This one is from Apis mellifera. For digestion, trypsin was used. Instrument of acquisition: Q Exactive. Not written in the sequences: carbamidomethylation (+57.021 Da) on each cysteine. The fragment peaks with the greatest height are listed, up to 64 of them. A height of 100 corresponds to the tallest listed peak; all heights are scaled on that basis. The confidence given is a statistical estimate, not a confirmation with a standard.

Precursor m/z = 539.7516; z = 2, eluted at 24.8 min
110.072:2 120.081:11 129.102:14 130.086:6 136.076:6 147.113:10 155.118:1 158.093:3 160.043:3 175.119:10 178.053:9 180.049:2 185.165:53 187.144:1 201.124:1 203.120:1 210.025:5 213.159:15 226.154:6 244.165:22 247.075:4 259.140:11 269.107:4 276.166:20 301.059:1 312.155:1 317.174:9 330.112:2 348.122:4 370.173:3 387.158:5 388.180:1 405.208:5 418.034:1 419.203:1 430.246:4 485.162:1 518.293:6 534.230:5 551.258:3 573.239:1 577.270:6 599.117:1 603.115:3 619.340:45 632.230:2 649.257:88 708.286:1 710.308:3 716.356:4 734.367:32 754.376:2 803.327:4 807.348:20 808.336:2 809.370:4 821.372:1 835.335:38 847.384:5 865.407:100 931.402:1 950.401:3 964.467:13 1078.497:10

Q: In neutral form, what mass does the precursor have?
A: Result 1077.489 Da; calc: (m/z − 1.00728) × 2.

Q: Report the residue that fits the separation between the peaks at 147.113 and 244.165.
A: The observed gap, 97.052, agrees with the residue mass of proline (P), 97.053.

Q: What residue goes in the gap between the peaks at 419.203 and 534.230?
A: The gap is 115.027, which matches aspartate (D), residue mass 115.027.

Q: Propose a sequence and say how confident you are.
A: FDRDDWPK, 99%

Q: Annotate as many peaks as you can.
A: b5 649.26, b6 835.34, y2 244.17, y1-H2O 129.10, immonium F 120.08, p 1078.50, y1 147.11, y1-NH3 130.09, y2-H2O 226.15, b4 534.23, y3 430.25, b5-NH3 632.23, int. RDDW 573.24, b3 419.20
Apparently also in the isolation window: LVMDTIETR/2 at m/z 539.28, with y1 175.12, b2 213.16, y2 276.17, y3 405.21, y4 518.29, y5 619.34, y6 734.37, y7 865.41